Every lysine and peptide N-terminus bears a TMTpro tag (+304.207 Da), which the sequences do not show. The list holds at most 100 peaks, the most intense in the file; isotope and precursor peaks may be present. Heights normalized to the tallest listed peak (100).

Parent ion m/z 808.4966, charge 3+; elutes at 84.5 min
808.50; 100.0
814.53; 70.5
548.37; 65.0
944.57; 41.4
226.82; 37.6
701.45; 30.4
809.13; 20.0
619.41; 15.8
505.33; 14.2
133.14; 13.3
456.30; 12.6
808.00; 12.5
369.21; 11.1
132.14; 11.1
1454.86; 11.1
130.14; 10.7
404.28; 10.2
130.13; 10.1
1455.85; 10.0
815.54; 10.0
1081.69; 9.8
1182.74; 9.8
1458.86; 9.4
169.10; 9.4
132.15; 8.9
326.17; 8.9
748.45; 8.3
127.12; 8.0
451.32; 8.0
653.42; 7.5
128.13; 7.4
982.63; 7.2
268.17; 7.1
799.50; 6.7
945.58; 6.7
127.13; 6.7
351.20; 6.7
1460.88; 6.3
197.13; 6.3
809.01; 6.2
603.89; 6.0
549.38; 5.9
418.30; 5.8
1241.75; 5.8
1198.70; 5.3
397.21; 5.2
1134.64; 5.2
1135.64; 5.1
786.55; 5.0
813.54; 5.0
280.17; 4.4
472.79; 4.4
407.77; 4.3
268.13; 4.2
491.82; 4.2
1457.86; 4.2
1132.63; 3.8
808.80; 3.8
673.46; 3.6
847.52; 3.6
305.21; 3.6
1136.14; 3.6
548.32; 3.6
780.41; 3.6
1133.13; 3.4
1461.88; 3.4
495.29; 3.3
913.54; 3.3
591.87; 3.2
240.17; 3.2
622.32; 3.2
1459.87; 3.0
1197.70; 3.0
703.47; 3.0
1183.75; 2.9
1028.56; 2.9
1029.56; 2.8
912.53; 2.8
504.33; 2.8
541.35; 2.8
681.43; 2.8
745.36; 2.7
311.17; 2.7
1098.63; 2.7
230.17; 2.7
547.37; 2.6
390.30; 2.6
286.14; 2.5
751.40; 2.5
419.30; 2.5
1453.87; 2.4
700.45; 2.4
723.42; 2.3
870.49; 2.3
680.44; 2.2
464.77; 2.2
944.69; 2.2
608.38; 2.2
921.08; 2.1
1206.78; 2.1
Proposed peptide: VTPVIPAVTPSIPVEAPK
How sure: near certain
Close rivals: none found
Calculated mass: 2422.4696 Da | Mass error: -0.7 ppm | Backbone bonds with an ion: 13 of 17 | Protein: Hypothetical abductin-like protein (Bd0834, Q6MPL5) | Taxon: Bdellovibrio bacteriovorus | Measured neutral mass: 2422.468 Da | Order taken from the database: P3-V4, P6-A7, P10-I12
Ion assignments: reporter 127.12, reporter 127.13, reporter 128.13, reporter 130.13, reporter 130.14, reporter 132.14, reporter 132.15, reporter 133.14, internal-PA 169.10, internal-PV 197.13, internal-TPS-H2O 268.13, internal-PAV 268.17, internal-TPS 286.14, cleaved tag 305.21, internal-PVE 326.17, internal-PAVT 369.21, internal-PVEA 397.21, b1+ 404.28, y1+ 451.32, y6++ 472.79, b2+ 505.33, y2+ 548.37, y2+ M+1 549.38, y3+ 619.41, a4+ 673.46, b4+ 701.45, y4+ 748.45, a5+ 786.55, prec+++ 808.50, b5+ 814.53, b5+ M+1 815.54, y5+ 847.52, y6+ 944.57, y6+ M+1 945.58, b7+ 982.63, b8+ 1081.69, b9+ 1182.74, b9+ M+1 1183.75, y9+ 1241.75

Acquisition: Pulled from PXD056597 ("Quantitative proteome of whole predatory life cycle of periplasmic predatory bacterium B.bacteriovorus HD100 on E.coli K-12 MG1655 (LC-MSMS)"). Taxonomy: Bdellovibrio bacteriovorus HD100. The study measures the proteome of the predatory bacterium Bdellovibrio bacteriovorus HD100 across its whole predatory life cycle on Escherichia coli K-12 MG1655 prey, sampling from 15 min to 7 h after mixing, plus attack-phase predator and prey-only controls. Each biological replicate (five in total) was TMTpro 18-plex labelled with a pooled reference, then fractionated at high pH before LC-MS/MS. Conditions of this sample: strain: HD100 and K-12 MG1655; material: cell pellet; genotype: wild type; medium: Ca/HEPES buffer. Protease: trypsin. For these measurements the instrument was Orbitrap Fusion Lumos.